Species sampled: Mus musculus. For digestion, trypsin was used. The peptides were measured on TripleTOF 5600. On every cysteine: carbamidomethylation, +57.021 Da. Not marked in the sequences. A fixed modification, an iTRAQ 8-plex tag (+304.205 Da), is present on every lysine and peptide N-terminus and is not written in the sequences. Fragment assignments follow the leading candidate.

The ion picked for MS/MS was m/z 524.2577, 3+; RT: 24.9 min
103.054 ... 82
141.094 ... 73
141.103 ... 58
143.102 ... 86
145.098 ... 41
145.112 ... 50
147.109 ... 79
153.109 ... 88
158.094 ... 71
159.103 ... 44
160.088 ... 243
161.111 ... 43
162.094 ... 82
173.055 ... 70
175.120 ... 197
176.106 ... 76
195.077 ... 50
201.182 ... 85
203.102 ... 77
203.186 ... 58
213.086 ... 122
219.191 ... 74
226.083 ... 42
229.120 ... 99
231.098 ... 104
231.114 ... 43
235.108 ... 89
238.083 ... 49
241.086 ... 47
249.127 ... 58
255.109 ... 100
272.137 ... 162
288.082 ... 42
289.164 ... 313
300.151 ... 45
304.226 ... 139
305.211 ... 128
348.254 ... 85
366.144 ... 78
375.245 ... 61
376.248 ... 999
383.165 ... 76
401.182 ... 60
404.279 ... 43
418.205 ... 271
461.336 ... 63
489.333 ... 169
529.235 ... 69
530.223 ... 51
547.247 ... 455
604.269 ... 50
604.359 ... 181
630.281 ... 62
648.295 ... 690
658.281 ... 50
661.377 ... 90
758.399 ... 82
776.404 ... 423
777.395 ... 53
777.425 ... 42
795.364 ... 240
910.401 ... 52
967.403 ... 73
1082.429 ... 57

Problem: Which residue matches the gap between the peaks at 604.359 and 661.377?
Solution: A gap of 57.018 fits glycine (G), residue mass 57.021.

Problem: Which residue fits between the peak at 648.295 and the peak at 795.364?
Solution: It works out to 147.069, which fits phenylalanine (F) (residue mass 147.068).

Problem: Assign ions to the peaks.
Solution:
- y1, 175.120
- y2, 289.164
- y3, 418.205
- y4, 547.247
- y5, 648.295
- y6, 795.364
- y7, 910.401
- y8, 967.403
- y9, 1082.429
- b1, 376.248
- b2, 489.333
- b3, 604.359
- b4, 661.377
- b5, 776.404
- y1-NH3, 158.094
- y2-NH3, 272.137
- y3-NH3, 401.182
- y4-H2O, 529.235
- y4-NH3, 530.223
- y5-H2O, 630.281
- b5-H2O, 758.399
- a1, 348.254
- a2, 461.336
- int(DG), 173.055
- int(TE-CO), 203.102
- int(TE-H2O), 213.086
- int(LD), 229.120
- int(TE), 231.098
- int(DGD), 288.082
- whole tag, 305.211

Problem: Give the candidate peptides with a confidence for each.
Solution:
- ALDGDFTEENR - 0.99

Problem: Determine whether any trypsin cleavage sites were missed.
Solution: The peptide contains none.

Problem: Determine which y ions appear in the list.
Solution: y1, y2, y3, y4, y5, y6, y7, y8 and y9.

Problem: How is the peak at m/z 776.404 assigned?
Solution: m/z 776.404 is b5: the first 5 residues (ALDGD), charge 1+.